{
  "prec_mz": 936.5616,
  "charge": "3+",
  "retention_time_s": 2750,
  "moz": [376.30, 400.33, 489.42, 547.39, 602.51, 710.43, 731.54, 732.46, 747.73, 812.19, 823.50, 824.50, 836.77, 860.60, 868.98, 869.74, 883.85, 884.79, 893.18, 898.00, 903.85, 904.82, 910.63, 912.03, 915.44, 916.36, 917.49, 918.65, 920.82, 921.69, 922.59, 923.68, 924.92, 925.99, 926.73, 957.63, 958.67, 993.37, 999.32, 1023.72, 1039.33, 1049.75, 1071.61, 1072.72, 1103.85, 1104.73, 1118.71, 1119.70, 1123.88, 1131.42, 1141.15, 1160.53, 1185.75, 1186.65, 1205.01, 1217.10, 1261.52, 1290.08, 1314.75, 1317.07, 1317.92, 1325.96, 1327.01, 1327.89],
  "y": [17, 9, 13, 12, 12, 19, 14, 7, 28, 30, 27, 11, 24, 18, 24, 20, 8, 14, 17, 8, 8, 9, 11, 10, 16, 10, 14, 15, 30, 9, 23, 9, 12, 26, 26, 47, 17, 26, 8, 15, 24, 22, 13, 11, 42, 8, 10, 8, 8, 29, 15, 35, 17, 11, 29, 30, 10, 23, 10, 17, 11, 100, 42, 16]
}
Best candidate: [+229.1629]-GLFYLVTIK[+229.1629]ENNPEEILK[+229.1629]
Confidence in the match: 99%
Precursor mass error: +6.3 ppm | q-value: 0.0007 | From protein: Methyltransferase HEMK2 (HEMK2, Q9Y5N5) | Position in protein: 167-184 | Species: Homo sapiens | Neutral mass: 2806.663 Da | Residues the ladder does not order: none
Matched peaks: 376.30: y1, 489.42: y2, 602.51: y3, 731.54: y4, 860.60: y5, 957.63: y6, 1071.61: y7, 1185.75: y8, 1314.75: y9, 836.77: y10(2+), 893.18: y11(2+), 993.37: y13(2+), 1049.75: y14(2+), 1131.42: y15(2+), 1205.01: y16(2+), 1261.52: y17(2+), 400.33: b2, 547.39: b3, 710.43: b4, 823.50: b5, 922.59: b6, 1023.72: b7, 747.73: b9(2+), 812.19: b10(2+), 868.98: b11(2+), 925.99: b12(2+), 1039.33: b14(2+), 1103.85: b15(2+), 1160.53: b16(2+), 1217.10: b17(2+), 1118.71: b8-H2O, 732.46: y4 M+1, 824.50: b5 M+1, 923.68: b6 M+1, 958.67: y6 M+1, 1072.72: y7 M+1, 1119.70: b8-H2O M+1, 1186.65: y8 M+1

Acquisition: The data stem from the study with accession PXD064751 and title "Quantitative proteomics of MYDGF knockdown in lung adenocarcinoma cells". Sample: Homo sapiens. Protease: trypsin. Spectra from Orbitrap Fusion Lumos, fragmentation method CID. Fragment m/z values are accurate only to about 0.5.